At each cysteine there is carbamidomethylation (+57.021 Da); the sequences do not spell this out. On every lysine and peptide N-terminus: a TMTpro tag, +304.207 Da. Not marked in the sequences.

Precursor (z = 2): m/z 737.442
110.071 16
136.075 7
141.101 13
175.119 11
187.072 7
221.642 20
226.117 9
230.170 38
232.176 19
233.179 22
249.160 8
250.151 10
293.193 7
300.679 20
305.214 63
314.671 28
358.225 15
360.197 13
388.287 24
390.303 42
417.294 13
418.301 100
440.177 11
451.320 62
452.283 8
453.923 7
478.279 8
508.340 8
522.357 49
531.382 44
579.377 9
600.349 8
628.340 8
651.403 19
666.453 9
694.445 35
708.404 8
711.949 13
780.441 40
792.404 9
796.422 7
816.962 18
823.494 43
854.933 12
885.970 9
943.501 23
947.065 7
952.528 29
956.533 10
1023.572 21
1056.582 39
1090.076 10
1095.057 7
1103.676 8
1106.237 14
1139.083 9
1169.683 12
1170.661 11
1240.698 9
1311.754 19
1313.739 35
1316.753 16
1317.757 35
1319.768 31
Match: LLYEEAK
ID confidence: very high
PTMs: only the fixed ones; Chemical formula: C56[13C]14H114N10[15N]4O19; Matched intensity: 48%; Neutral mass: 1472.869 Da; Order not shown by the fragments: none
Annotated peaks:
y1+	451.32
y2+	522.36
y3+	651.40
y4+	780.44
y5+	943.50
y6+	1056.58
b1+	418.30
b2+	531.38
b3+	694.45
b4+	823.49
b5+	952.53
b6+	1023.57
a1+	390.30
a3+	666.45
imm. Y	136.08
intact tag	305.21

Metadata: Source organism: Homo sapiens. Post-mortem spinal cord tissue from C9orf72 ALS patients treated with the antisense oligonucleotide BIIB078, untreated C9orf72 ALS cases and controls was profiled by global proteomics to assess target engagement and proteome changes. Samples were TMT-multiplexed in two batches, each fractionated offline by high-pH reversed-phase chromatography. Sample conditions: run type: fraction series; material: spinal cord tissue; extract: high-pH reversed-phase peptide fraction; fraction: 87. The sample was digested using trypsin. Fragment spectra were generated by HCD and measured on Orbitrap Astral.